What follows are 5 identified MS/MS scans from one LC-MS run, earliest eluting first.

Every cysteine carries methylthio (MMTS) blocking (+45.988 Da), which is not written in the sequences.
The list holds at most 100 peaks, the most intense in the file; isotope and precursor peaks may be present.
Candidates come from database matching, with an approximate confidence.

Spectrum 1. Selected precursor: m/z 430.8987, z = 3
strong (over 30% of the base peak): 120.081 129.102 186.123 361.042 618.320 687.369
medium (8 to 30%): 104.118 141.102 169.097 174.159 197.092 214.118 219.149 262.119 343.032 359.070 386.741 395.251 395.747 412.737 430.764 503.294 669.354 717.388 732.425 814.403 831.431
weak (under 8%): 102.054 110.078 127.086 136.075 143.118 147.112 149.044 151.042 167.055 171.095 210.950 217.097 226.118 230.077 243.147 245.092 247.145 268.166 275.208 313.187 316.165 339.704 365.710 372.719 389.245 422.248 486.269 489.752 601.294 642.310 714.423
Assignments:
147.11: y1
275.21: y2
503.29: y4
618.32: y5
717.39: y6
831.43: y7
489.75: y8^2
214.12: b2
313.19: b3
129.10: y1-H2O
486.27: y4-NH3
601.29: y5-NH3
814.40: y7-NH3
197.09: b2-NH3
186.12: a2
120.08: imm F
Sequence: VNVFNVN(deam)NNKK (0.98)
Elemental formula: C56H91N17O18
Theoretical neutral mass: 1289.6728 Da
Matched intensity: 48%
From protein: Cell wall mannoprotein PST1 (PST1, Q12355)
Measured neutral mass: 1289.674 Da

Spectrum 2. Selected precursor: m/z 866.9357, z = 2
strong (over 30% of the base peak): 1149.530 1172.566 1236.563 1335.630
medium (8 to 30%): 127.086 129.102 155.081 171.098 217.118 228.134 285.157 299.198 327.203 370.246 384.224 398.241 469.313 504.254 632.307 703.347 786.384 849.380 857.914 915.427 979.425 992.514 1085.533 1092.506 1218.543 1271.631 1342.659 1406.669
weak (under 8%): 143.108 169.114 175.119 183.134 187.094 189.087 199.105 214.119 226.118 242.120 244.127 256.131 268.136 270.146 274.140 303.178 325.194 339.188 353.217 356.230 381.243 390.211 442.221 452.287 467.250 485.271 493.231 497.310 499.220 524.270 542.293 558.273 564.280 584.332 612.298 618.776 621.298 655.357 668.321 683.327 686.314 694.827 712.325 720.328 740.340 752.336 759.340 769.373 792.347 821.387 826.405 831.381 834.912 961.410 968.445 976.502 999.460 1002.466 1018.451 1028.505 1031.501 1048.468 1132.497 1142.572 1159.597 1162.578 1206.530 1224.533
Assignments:
175.12: y1
303.18: y2
390.21: y3
504.25: y4
632.31: y5
703.35: y6
979.43: y8
1092.51: y9
1149.53: y10
1236.56: y11
618.78: y11^2
1335.63: y12
668.32: y12^2
1406.67: y13
228.13: b3
327.20: b4
398.24: b5
497.31: b6
584.33: b7
686.31: y6-NH3
786.38: y7-CH4SO
915.43: y8-CH4SO
961.41: y8-H2O
1028.51: y9-CH4SO
1085.53: y10-CH4SO
1132.50: y10-NH3
1172.57: y11-CH4SO
1218.54: y11-H2O
1271.63: y12-CH4SO
694.83: y13-H2O^2
370.25: a5
469.31: a6
214.12: int(GGV)
226.12: int(VSG-H2O)
244.13: int(VSG)
285.16: int(GGVA)
Sequence: LGGVAVSGLEM(ox)AQNSQR (0.99)
Elemental formula: C70H121N23O26S
Theoretical neutral mass: 1731.8574 Da
Matched intensity: 63%
From protein: NADP-specific glutamate dehydrogenase 1 (GDH1, P07262)
Measured neutral mass: 1731.857 Da
Peptide ends: one end was not made by the enzyme

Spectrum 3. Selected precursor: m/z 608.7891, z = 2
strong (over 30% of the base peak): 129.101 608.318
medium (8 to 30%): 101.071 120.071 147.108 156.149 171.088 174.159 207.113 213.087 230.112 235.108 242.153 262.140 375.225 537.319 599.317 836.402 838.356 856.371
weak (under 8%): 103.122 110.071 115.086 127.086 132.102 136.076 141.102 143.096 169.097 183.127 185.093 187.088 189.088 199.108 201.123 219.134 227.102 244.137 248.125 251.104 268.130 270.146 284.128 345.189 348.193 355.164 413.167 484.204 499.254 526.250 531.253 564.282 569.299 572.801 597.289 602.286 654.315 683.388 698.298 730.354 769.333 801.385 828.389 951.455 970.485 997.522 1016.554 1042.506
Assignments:
248.13: y2
169.10: b2
355.16: b4
484.20: b5
597.29: b6
654.32: b7
769.33: b8
856.37: b9
230.11: y2-H2O
602.29: y6-H2O
838.36: b9-H2O
951.46: b10-H2O
141.10: a2
270.15: a3
101.07: imm Q
Sequence: APEGELGDSLQT (0.99)
Elemental formula: C50H81N13O22
Theoretical neutral mass: 1215.5619 Da
Matched intensity: 18%
From protein: Eukaryotic translation initiation factor 5A-1 (HYP2, P23301)
Measured neutral mass: 1215.564 Da
Peptide ends: one end was not made by the enzyme

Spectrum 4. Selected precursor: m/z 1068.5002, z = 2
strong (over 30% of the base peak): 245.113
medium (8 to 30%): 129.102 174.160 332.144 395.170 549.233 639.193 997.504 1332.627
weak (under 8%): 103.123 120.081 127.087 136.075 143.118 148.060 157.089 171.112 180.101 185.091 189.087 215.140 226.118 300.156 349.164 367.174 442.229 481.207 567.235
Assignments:
148.06: y1
245.11: y2
332.14: y3
171.11: b2
300.16: b3
442.23: b5
143.12: a2
185.09: int(SP)
215.14: int(TL)
136.08: imm Y
Sequence: GIEAAGGSADIYQVEETLSPE (0.90)
Elemental formula: C91H142N22O37
Theoretical neutral mass: 2134.9906 Da
Matched intensity: 49%
From protein: Protoplast secreted protein 2 (PST2, Q12335)
Measured neutral mass: 2134.986 Da
Peptide ends: one end was not made by the enzyme

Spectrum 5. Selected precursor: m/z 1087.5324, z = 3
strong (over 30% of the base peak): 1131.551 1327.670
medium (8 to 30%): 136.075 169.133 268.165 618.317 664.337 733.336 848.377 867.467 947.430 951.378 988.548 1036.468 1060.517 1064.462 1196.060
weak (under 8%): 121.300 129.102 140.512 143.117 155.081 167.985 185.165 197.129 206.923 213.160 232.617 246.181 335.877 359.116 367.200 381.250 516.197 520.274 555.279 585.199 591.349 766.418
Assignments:
246.18: y2
618.32: y5
733.34: y6
848.38: y7
947.43: y8
1060.52: y9
1131.55: y10
1327.67: y12
664.34: y12^2
1196.06: y23^2
213.16: b2
520.27: b5
766.42: b7
867.47: b8
129.10: y1-H2O
185.17: a2
169.13: int(PV-CO)
197.13: int(PV)
268.17: int(GLP)
359.12: int(DDQ)
367.20: int(PPTA)
381.25: int(LPVA)
516.20: int(PPTAC)
136.08: imm Y
Sequence: LVYSGVFTPPTACSYGAGLPVAIVDDQDEVK with an M+3 precursor (0.90)
Elemental formula: C146H225N33O47S2
Theoretical neutral mass: 3256.5672 Da
Matched intensity: 80%
From protein: Protein YGP1 (YGP1, P38616)
Measured neutral mass: 3259.575 Da (M+3 peak)

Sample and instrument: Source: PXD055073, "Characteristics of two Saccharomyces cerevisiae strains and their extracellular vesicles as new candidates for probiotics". Sample source (organism): Saccharomyces cerevisiae. Sample details: material: extracellular vesicles. Digestion: trypsin. Measured on Q Exactive.